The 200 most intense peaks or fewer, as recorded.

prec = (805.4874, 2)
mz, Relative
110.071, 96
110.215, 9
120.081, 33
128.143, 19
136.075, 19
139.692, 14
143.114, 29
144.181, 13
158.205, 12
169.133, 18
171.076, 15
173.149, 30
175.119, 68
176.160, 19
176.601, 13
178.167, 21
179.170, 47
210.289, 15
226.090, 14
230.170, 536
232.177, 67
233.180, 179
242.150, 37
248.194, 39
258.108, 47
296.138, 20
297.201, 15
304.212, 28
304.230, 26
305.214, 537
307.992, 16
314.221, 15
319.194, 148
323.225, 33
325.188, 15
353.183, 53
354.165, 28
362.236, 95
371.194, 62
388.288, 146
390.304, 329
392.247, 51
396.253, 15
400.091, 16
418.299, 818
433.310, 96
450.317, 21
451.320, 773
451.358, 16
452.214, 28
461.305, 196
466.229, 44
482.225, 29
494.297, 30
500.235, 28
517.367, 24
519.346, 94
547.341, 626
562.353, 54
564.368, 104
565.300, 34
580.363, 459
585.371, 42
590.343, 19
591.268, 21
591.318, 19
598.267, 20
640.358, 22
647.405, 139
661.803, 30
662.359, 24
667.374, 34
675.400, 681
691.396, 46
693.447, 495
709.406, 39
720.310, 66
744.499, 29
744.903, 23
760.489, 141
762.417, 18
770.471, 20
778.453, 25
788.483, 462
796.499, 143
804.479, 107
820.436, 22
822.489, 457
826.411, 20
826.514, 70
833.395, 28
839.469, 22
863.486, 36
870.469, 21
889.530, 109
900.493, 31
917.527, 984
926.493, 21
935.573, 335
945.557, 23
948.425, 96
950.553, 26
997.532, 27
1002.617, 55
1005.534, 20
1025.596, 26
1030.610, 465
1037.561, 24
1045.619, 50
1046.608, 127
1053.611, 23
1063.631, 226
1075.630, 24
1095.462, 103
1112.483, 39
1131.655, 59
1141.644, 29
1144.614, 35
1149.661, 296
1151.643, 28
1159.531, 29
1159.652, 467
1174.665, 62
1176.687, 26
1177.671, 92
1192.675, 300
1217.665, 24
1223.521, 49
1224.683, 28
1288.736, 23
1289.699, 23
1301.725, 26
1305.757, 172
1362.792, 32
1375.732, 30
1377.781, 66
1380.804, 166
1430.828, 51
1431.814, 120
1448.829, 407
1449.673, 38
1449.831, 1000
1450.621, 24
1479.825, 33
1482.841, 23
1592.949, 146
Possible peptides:
#1 (tmtpro)-LEQLELEK(tmtpro) 99%
Monoisotopic mass: 1608.9584 Da
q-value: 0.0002
Protein's organism: Mus musculus
Observed mass: 1608.960 Da
Residues whose order the peaks leave open: none
Identified fragments: 451.320 = y1, 580.363 = y2, 693.447 = y3, 822.489 = y4, 935.573 = y5, 1063.631 = y6, 1192.675 = y7, 418.299 = b1, 547.341 = b2, 675.400 = b3, 788.483 = b4, 917.527 = b5, 1030.610 = b6, 1159.652 = b7, 433.310 = y1-H2O, 562.353 = y2-H2O, 804.479 = y4-H2O, 1045.619 = y6-H2O, 1046.608 = y6-NH3, 1174.665 = y7-H2O, 770.471 = b4-H2O, 900.493 = b5-NH3, 1141.644 = b7-H2O, 390.304 = a1, 519.346 = a2, 647.405 = a3, 760.489 = a4, 889.530 = a5, 1002.617 = a6, 1131.655 = a7, 242.150 = int. QL, 258.108 = int. EQ, 353.183 = int. EQL-H2O, 371.194 = int. EQL, 500.235 = int. EQLE, 305.214 = tag ion, 128.143 = tag reporter

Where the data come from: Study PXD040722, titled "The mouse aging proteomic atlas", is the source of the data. The sample under study is from Mus musculus. The sample: strain: C57BL/6J; genotype: wild type; mixed in run: ages 6, 15, 24 and 30 months. For digestion, trypsin was used. Note that the instrument was Orbitrap Fusion Lumos.